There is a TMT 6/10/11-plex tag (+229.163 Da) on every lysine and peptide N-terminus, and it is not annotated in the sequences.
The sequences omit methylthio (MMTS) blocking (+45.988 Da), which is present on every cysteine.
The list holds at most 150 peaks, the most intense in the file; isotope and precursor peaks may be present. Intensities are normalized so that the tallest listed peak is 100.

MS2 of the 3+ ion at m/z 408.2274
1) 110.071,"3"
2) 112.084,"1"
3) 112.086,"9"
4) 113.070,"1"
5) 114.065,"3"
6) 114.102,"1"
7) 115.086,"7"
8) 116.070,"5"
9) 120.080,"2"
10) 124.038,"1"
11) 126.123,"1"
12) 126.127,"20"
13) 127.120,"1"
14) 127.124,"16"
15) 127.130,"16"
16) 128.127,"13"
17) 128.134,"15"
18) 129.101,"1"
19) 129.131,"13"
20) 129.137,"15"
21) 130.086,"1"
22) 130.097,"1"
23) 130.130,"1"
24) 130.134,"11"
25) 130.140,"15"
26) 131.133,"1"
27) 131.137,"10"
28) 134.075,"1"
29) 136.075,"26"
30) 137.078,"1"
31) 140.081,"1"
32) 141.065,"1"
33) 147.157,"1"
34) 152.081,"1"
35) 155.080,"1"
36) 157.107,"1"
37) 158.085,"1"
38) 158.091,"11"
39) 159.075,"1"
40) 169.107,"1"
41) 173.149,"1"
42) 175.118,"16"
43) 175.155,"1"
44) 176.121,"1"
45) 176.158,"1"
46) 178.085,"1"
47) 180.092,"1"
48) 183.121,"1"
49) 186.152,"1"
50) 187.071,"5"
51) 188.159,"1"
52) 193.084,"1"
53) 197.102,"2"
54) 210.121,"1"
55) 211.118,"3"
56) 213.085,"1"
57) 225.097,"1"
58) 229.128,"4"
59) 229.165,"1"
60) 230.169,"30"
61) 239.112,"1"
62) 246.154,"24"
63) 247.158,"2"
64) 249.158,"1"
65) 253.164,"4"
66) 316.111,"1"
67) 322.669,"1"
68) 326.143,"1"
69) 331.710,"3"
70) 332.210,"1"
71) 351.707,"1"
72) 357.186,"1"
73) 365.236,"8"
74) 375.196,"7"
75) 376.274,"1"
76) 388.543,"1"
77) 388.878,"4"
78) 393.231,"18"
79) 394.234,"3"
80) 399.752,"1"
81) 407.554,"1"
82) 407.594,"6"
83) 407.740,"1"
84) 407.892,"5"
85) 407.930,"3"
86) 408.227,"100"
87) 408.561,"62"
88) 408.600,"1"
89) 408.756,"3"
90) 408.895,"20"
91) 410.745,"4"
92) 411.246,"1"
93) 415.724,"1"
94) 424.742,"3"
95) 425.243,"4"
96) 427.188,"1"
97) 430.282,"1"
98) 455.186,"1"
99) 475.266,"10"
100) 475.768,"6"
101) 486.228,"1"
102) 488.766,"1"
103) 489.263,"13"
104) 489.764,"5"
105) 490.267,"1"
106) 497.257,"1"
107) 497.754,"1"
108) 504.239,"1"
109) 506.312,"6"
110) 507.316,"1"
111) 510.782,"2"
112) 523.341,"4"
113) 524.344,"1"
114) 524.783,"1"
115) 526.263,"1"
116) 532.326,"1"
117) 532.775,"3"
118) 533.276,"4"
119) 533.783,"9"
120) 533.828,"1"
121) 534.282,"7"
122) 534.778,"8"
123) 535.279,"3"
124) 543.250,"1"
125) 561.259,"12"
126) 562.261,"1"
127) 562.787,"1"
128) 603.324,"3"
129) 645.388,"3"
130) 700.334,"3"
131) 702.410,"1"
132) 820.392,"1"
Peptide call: YLRGEEAR
Confidence: confident
Mods: only the fixed ones
Backbone bonds with an ion: 7 of 7
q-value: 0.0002
Neutral mass: 1221.660 Da
Residues the ladder does not order: none
Fragment ions:
112.086  imm(R-NH3)
126.123  reporter ion
126.127  reporter ion
127.120  reporter ion
127.124  reporter ion
127.130  reporter ion
128.127  reporter ion
128.134  reporter ion
129.131  reporter ion
129.137  reporter ion
130.130  reporter ion
130.134  reporter ion
130.140  reporter ion
131.133  reporter ion
131.137  reporter ion
136.075  imm(Y)
137.078  imm(Y) isotope
157.107  y(1)-H2O
158.091  y(1)-NH3
159.075  int. GE-CO
175.118  y(1)
176.121  y(1) isotope
187.071  int. GE
229.128  y(2)-NH3
230.169  whole tag
246.154  y(2)
247.158  y(2) isotope
316.111  int. GEE
331.710  b(3)++
332.210  b(3)++ isotope
351.707  b(4)-NH3++
357.186  y(3)-H2O
365.236  a(1)
375.196  y(3)
393.231  b(1)
394.234  b(1) isotope
408.227  precursor+++
408.561  precursor+++ isotope
408.895  precursor+++ 2nd isotope
415.724  y(7)++
424.742  b(5)++
486.228  y(4)-H2O
489.263  b(6)++
489.764  b(6)++ isotope
490.267  b(6)++ 2nd isotope
504.239  y(4)
506.312  b(2)
507.316  b(2) isotope
524.783  b(7)++
543.250  y(5)-H2O
561.259  y(5)
562.261  y(5) isotope
645.388  b(3)-NH3
700.334  y(6)-NH3
702.410  b(4)-NH3

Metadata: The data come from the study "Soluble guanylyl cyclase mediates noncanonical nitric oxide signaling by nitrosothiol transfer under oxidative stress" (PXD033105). Organisms in this study: Mus musculus and Rattus norvegicus. Digestion of the proteins employed trypsin. Acquisition was done on Q Exactive HF.